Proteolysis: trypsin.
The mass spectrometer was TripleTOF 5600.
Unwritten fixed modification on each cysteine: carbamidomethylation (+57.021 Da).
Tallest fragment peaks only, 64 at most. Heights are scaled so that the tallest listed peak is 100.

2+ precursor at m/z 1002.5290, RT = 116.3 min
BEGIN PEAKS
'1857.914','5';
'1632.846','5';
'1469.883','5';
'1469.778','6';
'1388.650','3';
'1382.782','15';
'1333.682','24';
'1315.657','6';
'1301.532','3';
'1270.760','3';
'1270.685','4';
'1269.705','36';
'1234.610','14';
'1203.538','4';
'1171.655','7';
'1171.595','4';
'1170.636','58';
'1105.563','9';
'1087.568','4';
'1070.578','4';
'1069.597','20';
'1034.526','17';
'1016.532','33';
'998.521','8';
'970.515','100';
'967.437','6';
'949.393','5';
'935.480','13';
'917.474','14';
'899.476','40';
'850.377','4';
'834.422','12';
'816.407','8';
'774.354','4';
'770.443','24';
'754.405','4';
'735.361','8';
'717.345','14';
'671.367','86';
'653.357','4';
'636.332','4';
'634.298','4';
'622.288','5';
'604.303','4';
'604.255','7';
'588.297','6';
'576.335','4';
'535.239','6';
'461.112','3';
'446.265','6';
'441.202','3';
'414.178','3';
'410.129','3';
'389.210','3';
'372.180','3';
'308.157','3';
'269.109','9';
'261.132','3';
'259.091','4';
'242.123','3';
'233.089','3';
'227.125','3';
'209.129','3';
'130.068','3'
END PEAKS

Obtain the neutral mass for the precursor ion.
2003.043 Da. Working: subtract the proton mass 1.00728 from the m/z, then multiply by 2.

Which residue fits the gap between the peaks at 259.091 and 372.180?
The separation is 113.089, consistent with leucine or isoleucine (L/I) at residue mass 113.084.

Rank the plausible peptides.
EELYSLVTVAEVPQEGLK
Probability correct: 0.99
Competing matches: none close

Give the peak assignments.
970.52  y9
671.37  y6
1170.64  y11
899.48  y8
1269.71  y12
1016.53  b9-H2O
1333.68  b12
770.44  y7
1069.60  y10
1034.53  b9
1382.78  y13
917.47  b8-H2O
1234.61  b11
717.35  b6-H2O
935.48  b8
834.42  b7
1105.56  b10
735.36  b6
816.41  b7-H2O
604.26  b5-H2O
446.27  y4
535.24  b4
1315.66  b12-H2O
1857.91  b17
1087.57  b10-H2O
259.09  b2
653.36  y6-H2O
372.18  b3